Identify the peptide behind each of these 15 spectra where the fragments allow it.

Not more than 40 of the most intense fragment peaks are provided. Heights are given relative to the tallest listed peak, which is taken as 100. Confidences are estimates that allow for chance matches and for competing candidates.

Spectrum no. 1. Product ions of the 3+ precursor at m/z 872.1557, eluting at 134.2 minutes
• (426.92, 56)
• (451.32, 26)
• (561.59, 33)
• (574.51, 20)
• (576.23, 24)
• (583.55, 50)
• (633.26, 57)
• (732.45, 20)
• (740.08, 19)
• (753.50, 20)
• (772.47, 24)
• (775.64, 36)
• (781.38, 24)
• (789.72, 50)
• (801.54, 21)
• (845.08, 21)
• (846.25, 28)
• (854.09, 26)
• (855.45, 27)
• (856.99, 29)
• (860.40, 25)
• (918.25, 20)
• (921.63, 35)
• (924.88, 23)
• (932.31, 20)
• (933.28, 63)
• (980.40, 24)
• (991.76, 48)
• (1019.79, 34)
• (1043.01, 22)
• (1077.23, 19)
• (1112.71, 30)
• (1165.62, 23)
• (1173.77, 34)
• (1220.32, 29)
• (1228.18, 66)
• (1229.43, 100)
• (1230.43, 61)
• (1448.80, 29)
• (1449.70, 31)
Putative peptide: (+304.21)-K(+304.21)DVLTPSEAYEELLNQR with an M+1 precursor (prob. 0.98)
Calculated mass: 2612.4307 Da; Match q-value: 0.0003; Protein match: Centrosome and spindle pole-associated protein 1 (CSPP1, Q1MSJ5)
Explained peaks:
- b2++, 426.92
- y7++, 451.32
- b5++, 583.55
- y10++, 633.26
- b8++, 740.08
- y6, 772.47
- b9++ or y13++, 775.64
- b10++, 856.99
- b11++, 921.63
- b13++, 1043.01
- b5, 1165.62
- b16++, 1220.32
- y12, 1448.80
- y12 iso1, 1449.70

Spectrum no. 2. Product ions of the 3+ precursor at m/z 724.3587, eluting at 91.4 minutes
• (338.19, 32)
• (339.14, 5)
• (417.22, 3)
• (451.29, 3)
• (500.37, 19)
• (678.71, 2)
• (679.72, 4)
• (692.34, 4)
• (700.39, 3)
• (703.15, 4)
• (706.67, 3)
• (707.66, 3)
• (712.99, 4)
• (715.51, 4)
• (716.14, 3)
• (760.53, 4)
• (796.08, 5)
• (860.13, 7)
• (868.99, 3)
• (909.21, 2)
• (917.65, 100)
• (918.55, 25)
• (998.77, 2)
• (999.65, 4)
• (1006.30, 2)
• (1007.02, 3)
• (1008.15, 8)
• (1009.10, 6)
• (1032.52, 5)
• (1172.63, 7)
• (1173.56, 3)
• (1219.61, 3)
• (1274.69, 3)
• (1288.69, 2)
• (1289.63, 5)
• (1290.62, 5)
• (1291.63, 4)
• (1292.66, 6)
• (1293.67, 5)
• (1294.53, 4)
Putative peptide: (+304.21)-YRPYDGAASAYAQN(+0.98)YR (prob. 0.70) / none of these (prob. 0.30)
Explained peaks:
- y2, 338.19
- b5++, 500.37
- b11++, 760.53
- b12++, 796.08
- b13++, 860.13
- b14++, 917.65
- b5, 999.65
- y11, 1172.63
- y11 iso1, 1173.56

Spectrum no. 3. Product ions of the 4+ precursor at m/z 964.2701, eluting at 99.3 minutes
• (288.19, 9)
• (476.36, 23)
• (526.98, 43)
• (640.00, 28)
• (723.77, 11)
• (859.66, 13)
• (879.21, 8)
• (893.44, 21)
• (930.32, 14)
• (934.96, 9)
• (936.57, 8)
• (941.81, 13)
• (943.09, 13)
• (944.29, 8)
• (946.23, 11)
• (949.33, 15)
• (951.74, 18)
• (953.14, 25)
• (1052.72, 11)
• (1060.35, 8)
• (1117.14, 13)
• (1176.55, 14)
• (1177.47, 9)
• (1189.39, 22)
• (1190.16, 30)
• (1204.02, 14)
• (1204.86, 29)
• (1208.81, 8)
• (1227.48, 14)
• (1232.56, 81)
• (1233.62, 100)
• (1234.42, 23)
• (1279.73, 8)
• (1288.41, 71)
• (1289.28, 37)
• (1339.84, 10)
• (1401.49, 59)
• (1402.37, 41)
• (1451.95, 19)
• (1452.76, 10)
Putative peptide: no confident match

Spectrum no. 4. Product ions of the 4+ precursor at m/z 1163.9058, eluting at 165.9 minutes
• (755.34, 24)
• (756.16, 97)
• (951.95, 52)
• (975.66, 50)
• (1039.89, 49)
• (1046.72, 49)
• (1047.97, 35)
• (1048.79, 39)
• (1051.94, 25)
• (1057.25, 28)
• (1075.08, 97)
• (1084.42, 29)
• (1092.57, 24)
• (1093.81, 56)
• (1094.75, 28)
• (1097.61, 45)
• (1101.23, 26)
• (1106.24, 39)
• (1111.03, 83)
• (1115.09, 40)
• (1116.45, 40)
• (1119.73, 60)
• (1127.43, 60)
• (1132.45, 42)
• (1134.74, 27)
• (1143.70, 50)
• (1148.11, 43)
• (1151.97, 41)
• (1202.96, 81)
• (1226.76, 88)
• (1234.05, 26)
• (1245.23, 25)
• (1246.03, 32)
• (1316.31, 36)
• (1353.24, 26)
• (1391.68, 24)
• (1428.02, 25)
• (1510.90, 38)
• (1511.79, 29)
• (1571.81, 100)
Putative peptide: (+304.21)-K(+304.21)QGFDLNVPGGEIDASLK(+304.21)APDVDVNIAGPDAALK(+304.21) with an M+1 precursor (prob. 0.15) / (+304.21)-K(+304.21)QGFDLNVPGGEIDASLK(+304.21)APDVDVN(+0.98)IAGPDAALK(+304.21) (prob. 0.15) / none of these (prob. 0.70)
Explained peaks for the leading candidate:
- b8++, 756.16
- y7, 975.66
- y8, 1046.72
- y17++, 1151.97
- b26+++, 1202.96
- b27+++, 1226.76
- b30+++, 1316.31
- b18++, 1391.68
- b8, 1510.90
- b8 iso1, 1511.79
- y26++, 1571.81

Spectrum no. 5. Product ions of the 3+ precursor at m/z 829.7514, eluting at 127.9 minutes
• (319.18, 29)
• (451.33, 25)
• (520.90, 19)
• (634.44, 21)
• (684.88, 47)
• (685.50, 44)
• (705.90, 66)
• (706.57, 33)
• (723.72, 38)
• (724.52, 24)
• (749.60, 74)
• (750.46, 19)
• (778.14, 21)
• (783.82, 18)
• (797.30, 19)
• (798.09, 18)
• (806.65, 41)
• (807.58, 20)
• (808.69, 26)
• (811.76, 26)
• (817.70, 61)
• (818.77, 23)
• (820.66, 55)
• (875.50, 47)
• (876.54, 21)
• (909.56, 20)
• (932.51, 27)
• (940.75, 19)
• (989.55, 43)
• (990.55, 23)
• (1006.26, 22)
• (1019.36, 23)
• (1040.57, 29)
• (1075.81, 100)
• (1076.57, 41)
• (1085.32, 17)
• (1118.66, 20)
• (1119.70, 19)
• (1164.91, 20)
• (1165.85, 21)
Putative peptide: (+304.21)-EYIAQMSQLEGGPGSTTISGR with an M+1 precursor (prob. 0.70) / (+304.21)-EYIAQMSQ(+0.98)LEGGPGSTTISGR (prob. 0.15) / none of these (prob. 0.15)
Either deamidation, or the instrument picked a heavier isotope.
Protein match: Kinase D-interacting substrate of 220 kDa (KIDINS220, Q9ULH0)
Explained peaks for the leading candidate:
- y3, 319.18
- y6, 634.44
- b9++, 684.88
- y15++, 723.72
- b10++, 749.60
- b11++, 778.14
- b12++, 806.65
- y9, 875.50
- y9 iso1, 876.54
- b5, 909.56
- y10, 932.51
- y11, 989.55
- y11 iso1, 990.55
- b6, 1040.57
- b18-H2O++, 1075.81
- y12, 1118.66

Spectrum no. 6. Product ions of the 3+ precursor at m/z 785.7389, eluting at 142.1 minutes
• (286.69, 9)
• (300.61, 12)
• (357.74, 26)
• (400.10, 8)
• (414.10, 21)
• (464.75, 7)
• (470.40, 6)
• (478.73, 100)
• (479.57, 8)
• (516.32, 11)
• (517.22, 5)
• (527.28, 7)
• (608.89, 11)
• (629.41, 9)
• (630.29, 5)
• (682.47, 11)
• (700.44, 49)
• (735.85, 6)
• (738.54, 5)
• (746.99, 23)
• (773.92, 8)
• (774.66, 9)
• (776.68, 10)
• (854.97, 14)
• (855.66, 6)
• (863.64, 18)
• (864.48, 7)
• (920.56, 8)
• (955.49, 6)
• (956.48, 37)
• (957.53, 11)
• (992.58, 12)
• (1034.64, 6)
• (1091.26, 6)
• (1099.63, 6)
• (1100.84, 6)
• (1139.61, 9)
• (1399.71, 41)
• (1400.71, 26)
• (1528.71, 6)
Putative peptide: (+304.21)-TH(+57.02)NLEPYFESFINNLR (prob. 0.70) / none of these (prob. 0.30)
Explained peaks:
- b2++, 300.61
- b3++, 357.74
- b4++, 414.10
- b5++, 478.73
- y4, 516.32
- b6++, 527.28
- b7++, 608.89
- y5, 629.41
- y5 iso1, 630.29
- b8++, 682.47
- y11++, 700.44
- b9++, 746.99
- b11-H2O++, 854.97
- y7, 863.64
- y7 iso1, 864.48
- b12++, 920.56
- b5, 956.48
- b5 iso1, 957.53
- y8, 992.58
- b14++, 1034.64
- b15++, 1091.26
- y9, 1139.61
- y11, 1399.71
- y11 iso1, 1400.71
- y12, 1528.71

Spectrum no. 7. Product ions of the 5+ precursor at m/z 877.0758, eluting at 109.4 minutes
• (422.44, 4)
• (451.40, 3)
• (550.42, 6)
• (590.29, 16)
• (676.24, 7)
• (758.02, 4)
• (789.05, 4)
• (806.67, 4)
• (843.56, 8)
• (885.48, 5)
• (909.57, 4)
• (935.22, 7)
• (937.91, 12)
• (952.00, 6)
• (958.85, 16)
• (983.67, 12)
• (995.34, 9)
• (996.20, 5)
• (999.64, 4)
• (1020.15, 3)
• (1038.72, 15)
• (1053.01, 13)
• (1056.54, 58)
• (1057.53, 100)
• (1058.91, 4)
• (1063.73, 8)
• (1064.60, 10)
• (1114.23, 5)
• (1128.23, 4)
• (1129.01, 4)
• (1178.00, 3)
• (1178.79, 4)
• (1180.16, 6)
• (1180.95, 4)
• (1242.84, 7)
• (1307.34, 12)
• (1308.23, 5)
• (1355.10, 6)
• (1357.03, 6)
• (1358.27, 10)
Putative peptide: (+304.21)-VTEGTIREEQEYEEEVEEEPRPAAK(+304.21)PPVVK(+304.21) with an M+1 precursor (prob. 0.25) / (+304.21)-VTEGTIREEQEYEEEVEEEPR(+0.98)PAAK(+304.21)PPVVK(+304.21) (prob. 0.05) / none of these (prob. 0.70)
Either deamidation, or the instrument picked a heavier isotope.
Explained peaks for the leading candidate:
- y5++, 422.44
- y1, 451.40
- y2, 550.42
- y9++, 758.02
- b11++, 789.05
- y5, 843.56
- b14++, 999.64
- b17++, 1178.00
- b18++, 1242.84
- b19++, 1307.34

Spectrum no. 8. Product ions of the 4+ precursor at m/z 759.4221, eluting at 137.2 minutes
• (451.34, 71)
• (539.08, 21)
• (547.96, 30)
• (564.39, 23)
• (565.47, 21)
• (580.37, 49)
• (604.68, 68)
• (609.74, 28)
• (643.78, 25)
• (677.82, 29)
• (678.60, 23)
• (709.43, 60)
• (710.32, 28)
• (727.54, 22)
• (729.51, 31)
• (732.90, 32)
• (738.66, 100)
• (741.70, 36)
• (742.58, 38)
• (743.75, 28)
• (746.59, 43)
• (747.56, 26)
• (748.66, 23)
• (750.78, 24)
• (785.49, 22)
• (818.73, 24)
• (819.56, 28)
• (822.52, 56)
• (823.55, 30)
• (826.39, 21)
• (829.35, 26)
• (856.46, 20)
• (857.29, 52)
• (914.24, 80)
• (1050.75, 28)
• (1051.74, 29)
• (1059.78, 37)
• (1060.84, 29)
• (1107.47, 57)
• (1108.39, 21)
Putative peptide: (+304.21)-GPHLANSILFQSSGLTN(+0.98)GIIEEK(+304.21) (prob. 0.75) / (+304.21)-GPHLANSILFQSSGLTNGIIEEK(+304.21) with an M+1 precursor (prob. 0.05) / none of these (prob. 0.20)
Either deamidation, or the instrument picked a heavier isotope.
Explained peaks for the leading candidate:
- y1, 451.34
- b8++, 547.96
- y2, 580.37
- b10++, 677.82
- y3 or b4, 709.43
- b11++, 741.70
- b12++, 785.49
- y4, 822.52
- y4 iso1, 823.55
- b13++, 829.35
- b14++, 857.29
- b15++, 914.24
- b18++, 1050.75
- b19++ or y7, 1107.47

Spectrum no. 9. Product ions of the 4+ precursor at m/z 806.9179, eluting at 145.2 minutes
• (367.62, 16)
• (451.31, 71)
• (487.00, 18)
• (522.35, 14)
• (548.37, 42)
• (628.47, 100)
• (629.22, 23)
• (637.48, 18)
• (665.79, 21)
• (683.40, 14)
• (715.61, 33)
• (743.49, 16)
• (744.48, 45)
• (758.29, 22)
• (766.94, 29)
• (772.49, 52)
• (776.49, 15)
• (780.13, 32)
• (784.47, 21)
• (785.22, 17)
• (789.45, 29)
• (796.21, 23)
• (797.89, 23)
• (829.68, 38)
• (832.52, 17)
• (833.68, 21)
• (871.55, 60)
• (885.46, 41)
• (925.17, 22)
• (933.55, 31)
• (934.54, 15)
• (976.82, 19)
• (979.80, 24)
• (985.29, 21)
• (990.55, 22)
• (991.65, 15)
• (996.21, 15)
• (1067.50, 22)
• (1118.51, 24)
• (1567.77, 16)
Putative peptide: (+304.21)-LEGDLTGPSVGVEVPDVELEC(+47.98)PDAK(+304.21) (prob. 0.90)
Calculated mass: 3223.6303 Da; Protein match: Neuroblast differentiation-associated protein AHNAK (AHNAK, Q09666)
Explained peaks:
- y4++, 367.62
- y1, 451.31
- y2, 522.35
- y3, 637.48
- b12++, 715.61
- b13++, 780.13
- y11++, 784.47
- b14++, 829.68
- b5, 832.52
- y12++, 833.68
- y5, 885.46
- b6, 933.55
- b6 iso1, 934.54
- y15++, 976.82
- b17++, 985.29
- b7, 990.55
- b7 iso1, 991.65
- y18++, 1118.51
- y11, 1567.77

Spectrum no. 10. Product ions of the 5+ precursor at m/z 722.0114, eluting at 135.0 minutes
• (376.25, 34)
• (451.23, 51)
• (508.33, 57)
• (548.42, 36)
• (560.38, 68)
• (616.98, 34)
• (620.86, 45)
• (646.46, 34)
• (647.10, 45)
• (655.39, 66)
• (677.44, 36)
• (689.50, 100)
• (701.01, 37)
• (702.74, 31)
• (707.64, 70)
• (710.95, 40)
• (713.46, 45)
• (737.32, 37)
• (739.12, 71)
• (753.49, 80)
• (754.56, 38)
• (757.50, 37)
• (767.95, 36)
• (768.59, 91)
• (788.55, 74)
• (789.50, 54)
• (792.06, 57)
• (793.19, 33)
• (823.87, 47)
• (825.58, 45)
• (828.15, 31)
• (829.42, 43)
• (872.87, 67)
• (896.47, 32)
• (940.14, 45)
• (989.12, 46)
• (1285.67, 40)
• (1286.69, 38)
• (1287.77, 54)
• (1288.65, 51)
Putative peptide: (+304.21)-HQAFMAELASNK(+304.21)EWLDK(+304.21)IEK(+304.21) with an M+1 precursor (prob. 0.50) / (+304.21)-HQAFMAELASN(+0.98)K(+304.21)EWLDK(+304.21)IEK(+304.21) (prob. 0.40) / none of these (prob. 0.10)
Protein match: Spectrin beta chain, non-erythrocytic 1 (SPTBN1, Q01082)
Explained peaks for the leading candidate:
- y1, 451.23
- b7++, 560.38
- b8++, 616.98
- b4, 788.55
- y12+++, 792.06
- y15+++, 896.47
- y16+++, 940.14
- y17+++, 989.12

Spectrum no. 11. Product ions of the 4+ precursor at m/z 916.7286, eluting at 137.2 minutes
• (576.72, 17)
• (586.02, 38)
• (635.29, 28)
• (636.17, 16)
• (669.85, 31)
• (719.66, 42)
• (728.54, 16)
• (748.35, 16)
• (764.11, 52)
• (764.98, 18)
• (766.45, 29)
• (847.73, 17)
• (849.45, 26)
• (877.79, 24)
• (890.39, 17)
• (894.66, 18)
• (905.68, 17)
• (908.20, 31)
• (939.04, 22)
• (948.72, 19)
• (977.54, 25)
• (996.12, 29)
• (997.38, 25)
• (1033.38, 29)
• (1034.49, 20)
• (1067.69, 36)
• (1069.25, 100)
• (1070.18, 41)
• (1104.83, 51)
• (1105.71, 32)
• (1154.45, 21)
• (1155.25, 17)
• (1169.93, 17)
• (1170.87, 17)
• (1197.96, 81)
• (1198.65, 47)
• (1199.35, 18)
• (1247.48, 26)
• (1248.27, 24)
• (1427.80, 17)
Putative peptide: (+304.21)-EQWTPSHVSVAPATLTILHQQTEAVLGEC(+57.02)R with an M+1 precursor (prob. 0.85) / none of these (prob. 0.15)
Calculated mass: 3661.8847 Da; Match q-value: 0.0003; Protein match: Amyloid beta precursor protein binding family B member 1 (APBB1, O00213)
Explained peaks:
- b7++ or y15+++, 586.02
- b8++, 635.29
- b10++, 728.54
- b3, 748.35
- b11++, 764.11
- b4, 849.45
- y15++ or y24+++, 877.79
- y26+++, 939.04
- b6, 1033.38
- y19++, 1069.25
- y20++, 1104.83
- y21++, 1154.45
- y22++, 1197.96
- y23++, 1247.48
- y12 or a10, 1427.80

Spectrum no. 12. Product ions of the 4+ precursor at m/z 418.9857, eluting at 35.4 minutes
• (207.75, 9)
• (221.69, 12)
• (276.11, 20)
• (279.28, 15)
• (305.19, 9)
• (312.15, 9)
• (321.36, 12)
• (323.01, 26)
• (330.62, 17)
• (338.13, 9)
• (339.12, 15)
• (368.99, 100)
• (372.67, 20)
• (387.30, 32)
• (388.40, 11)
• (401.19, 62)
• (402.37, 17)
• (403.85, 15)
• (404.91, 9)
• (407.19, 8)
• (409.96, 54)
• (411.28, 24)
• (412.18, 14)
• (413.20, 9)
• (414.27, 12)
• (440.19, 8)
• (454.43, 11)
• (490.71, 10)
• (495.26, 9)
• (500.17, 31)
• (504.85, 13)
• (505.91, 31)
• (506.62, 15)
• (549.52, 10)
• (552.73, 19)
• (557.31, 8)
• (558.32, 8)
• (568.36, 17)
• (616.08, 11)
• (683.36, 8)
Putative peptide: (+304.21)-HDK(+304.21)DQQHR with an M+1 precursor (prob. 0.99)
Calculated mass: 1670.9098 Da; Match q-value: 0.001; Protein match: Apolipoprotein L2 (APOL2, Q9BQE5)
Explained peaks:
- b1++, 221.69
- b2++, 279.28
- y2, 312.15
- b4+++, 368.99
- y3, 440.19
- b3++, 495.26
- b7+++, 500.17
- b4++, 552.73
- b2, 557.31
- y6++, 558.32
- y4, 568.36
- y7++, 616.08
- y5, 683.36

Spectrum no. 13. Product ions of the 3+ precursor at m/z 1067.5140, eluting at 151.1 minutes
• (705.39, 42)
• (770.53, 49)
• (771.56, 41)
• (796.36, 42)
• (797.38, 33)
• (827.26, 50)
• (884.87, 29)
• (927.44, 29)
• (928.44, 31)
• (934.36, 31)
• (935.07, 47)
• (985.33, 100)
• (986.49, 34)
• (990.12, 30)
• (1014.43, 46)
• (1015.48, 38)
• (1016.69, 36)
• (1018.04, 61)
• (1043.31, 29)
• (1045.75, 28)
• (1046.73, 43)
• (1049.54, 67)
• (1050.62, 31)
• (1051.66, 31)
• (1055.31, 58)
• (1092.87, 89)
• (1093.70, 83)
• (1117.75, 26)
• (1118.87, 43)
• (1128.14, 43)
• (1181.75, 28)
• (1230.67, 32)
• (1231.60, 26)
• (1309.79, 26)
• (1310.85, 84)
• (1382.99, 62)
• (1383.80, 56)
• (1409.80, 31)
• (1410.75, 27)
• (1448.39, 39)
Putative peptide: (+304.21)-DLYQEQ(+0.98)VEVMLDVTDTSMDTYLER with an M+2 precursor (prob. 0.50) / (+304.21)-DLYQ(+0.98)EQVEVMLDVTDTSMDTYLER with an M+2 precursor (prob. 0.40)
Protein match: ORC ubiquitin ligase 1 (OBI1, Q5W0B1)
Explained peaks for the leading candidate:
- y6, 796.36
- b12++, 884.87
- y7, 927.44
- b13++, 934.36
- b14++, 985.33
- y8, 1014.43
- y8 iso1, 1015.48
- b7, 1181.75
- y10, 1230.67
- y10 iso1, 1231.60
- b9, 1409.80
- b9 iso1, 1410.75
- b22++, 1448.39

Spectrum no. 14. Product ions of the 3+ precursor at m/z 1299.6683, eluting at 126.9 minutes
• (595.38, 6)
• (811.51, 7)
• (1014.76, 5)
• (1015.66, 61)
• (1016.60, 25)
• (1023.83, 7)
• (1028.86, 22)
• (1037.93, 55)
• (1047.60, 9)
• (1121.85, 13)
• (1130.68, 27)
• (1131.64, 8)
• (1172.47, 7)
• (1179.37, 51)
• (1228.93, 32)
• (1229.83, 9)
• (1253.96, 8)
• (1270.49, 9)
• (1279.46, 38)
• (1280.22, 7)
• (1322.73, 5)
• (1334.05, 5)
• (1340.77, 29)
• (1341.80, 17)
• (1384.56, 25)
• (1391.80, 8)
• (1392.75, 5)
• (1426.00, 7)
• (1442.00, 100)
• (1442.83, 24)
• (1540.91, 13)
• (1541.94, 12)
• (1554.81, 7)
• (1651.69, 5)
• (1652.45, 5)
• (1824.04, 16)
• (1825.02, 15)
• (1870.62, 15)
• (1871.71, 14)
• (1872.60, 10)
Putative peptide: (+304.21)-YESSLYSQEYSK(+304.21)PADVTPLN(+0.98)GFSEGSK(+304.21) (prob. 0.85) / none of these (prob. 0.15)
Calculated mass: 3895.9825 Da; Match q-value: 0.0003; Protein match: Microtubule-associated protein 1B (MAP1B, P46821)
Explained peaks:
- y3, 595.38
- y5, 811.51
- y7, 1015.66
- y7 iso1, 1016.60
- b12-H2O++, 1028.86
- b12++, 1037.93
- b6, 1047.60
- b14++, 1121.85
- y8, 1130.68
- y8 iso1, 1131.64
- y17++, 1172.47
- b15++, 1179.37
- b16++, 1228.93
- y18++, 1253.96
- b17-H2O++, 1270.49
- b17++, 1279.46
- y10-H2O, 1322.73
- y10, 1340.77
- y10 iso1, 1341.80
- b19++, 1384.56
- b9, 1391.80
- b9 iso1, 1392.75
- y21++, 1426.00
- b20++, 1442.00
- y12, 1540.91
- y12 iso1, 1541.94
- b10, 1554.81
- y15, 1824.04
- y15 iso1, 1825.02

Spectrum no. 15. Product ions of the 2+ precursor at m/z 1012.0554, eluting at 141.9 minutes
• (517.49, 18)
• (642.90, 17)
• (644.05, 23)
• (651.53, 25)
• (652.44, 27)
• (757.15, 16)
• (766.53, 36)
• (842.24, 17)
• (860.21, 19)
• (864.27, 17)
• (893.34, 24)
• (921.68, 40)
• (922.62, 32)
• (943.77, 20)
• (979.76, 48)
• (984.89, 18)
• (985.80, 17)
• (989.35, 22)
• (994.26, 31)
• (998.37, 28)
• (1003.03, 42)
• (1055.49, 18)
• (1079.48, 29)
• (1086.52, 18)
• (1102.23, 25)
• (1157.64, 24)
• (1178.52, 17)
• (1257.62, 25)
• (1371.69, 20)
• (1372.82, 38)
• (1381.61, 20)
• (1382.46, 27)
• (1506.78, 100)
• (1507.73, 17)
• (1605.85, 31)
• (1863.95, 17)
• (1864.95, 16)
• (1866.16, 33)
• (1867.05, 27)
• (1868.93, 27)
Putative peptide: (+304.21)-MSELQTYVDSLK(+304.21) with an M+1 precursor (prob. 0.99)
Calculated mass: 2021.1000 Da; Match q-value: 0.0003; Protein match: Centromere protein F (CENPF, P49454)
Explained peaks:
- y3, 651.53
- b3, 652.44
- y4, 766.53
- b5, 893.34
- precursor-H2O++, 1003.03
- b7, 1157.64
- y8, 1257.62
- b9, 1371.69

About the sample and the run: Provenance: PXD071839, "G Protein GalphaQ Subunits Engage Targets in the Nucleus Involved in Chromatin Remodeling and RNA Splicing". Biological source: Homo sapiens. Recorded for this sample: strain: HEK293A; material: cells; extract: streptavidin pulldown of biotinylated proteins; multiplexed conditions: Galphaq(Q209L)-TurboID, Galphaq(wild type)-TurboID, TurboID-CaaX control. Cleaved with trypsin. Fragment spectra were generated by CID and measured on Orbitrap Fusion. The fragment scans are low resolution (about ±0.5 m/z).